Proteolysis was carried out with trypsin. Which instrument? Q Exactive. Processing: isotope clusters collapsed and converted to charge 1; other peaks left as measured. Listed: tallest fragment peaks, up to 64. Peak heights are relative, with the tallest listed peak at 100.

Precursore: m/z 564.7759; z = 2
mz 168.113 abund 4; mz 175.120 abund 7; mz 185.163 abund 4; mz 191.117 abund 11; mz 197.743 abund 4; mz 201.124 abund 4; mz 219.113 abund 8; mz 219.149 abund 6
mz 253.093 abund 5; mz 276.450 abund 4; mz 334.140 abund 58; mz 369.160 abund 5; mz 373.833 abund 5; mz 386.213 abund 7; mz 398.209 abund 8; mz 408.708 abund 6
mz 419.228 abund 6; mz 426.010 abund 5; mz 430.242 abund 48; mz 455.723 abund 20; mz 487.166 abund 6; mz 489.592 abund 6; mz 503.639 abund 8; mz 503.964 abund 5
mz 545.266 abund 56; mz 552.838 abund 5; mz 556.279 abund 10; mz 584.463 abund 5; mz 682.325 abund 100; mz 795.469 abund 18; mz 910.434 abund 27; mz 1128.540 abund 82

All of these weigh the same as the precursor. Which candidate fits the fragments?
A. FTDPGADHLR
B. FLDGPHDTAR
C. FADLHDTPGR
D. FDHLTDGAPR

Selected: C, FADLHDTPGR.

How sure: confident, 99%
Peak identities:
175.120 y(1)
191.117 a(2)
219.113 b(2)
253.093 internal-HD
334.140 b(3)
398.209 y(7)++
430.242 y(4)
455.723 y(8)++
545.266 y(5)
682.325 y(6)
910.434 y(8)
1128.540 parent